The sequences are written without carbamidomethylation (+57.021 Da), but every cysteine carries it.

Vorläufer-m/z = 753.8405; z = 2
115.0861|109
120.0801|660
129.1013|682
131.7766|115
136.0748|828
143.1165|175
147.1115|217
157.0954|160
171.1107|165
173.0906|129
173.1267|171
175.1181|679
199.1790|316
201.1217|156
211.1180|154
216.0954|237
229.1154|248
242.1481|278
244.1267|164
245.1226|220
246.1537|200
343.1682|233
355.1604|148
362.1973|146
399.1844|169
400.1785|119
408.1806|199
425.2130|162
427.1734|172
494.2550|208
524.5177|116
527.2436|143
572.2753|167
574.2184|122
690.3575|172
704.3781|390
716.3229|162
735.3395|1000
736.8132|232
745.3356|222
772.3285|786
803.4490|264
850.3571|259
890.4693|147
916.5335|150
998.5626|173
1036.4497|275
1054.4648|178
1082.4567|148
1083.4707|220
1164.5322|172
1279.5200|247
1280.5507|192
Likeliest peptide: ARDQWDYFYSR (confident)
Modified residues: none | Share of listed intensity explained: 46% | Neutral mass: 1505.666 Da
Peak identities:
mz,ion
120.0801,F immonium
136.0748,Y immonium
175.1181,y1
211.1180,b2-NH3
245.1226,y2-NH3
343.1682,b3
408.1806,y3-NH3
425.2130,y3
572.2753,y4
735.3395,y5
772.3285,b6
850.3571,y6
1036.4497,y7
1054.4648,a8
1082.4567,b8
1279.5200,y9

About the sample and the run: Metaproteomics of free-living bacterioplankton (0.2–3 µm) during a North Sea spring phytoplankton bloom, sampled at 7 am and 9 pm on three consecutive days to resolve semi-diurnal changes, plus single morning samples six days before and four days after to capture longer-term changes. Each filter was analysed in replicate by gel fractionation LC-MS/MS. Conditions of this sample: organism: bacterioplankton community (unclassified bacteria); material: seawater, 0.2-3 µm filter fraction (free-living bacteria); setting: coastal North Sea, 1 m depth, spring phytoplankton bloom; time: sampling day 7; time of day: 9 pm (late); fraction: gel slice 19. Enzyme used for proteolysis: trypsin. Note that the data were acquired on Q Exactive with HCD fragmentation.